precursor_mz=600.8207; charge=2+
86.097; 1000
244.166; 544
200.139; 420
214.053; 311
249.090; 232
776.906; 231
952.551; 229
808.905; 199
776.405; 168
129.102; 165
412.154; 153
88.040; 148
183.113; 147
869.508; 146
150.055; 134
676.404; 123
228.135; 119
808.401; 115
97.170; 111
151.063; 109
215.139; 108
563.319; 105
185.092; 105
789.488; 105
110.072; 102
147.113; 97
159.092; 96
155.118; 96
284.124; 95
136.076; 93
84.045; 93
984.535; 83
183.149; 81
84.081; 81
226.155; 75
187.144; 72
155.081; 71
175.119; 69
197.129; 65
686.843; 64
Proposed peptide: TM(+15.99)YLLGYVPK (confidence 0.99)
PTMs: oxidation on M2 | Elemental formula: C57H89N11O15S | Calculated mass: 1199.6260 Da | Precursor mass error: +0.7 ppm | Intensity explained: 48% | Source protein: Coatomer subunit beta' (beta'COP, O62621) | Organism: Drosophila melanogaster | Measured neutral mass: 1199.627 Da | Order not fixed by the main ion series: T1-M2, G6-V8
Assignments: y1 147.11; y2 244.17; y5 563.32; y6 676.40; y7 789.49; y8 952.55; b2 249.09; b3 412.15; y1-H2O 129.10; y2-H2O 226.16; b2-CH4SO 185.09; internal-VP 197.13; imm K-NH3 84.08; imm L/I 86.10; imm Y 136.08

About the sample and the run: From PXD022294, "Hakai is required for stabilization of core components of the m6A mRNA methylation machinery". The origin of the sample is Drosophila melanogaster. Sample details: strain: S2R+; material: cells; genotype: control knockdown (lacZ dsRNA). Peptides were produced with trypsin as the protease. Fragmentation by HCD; spectra measured on Q Exactive Plus.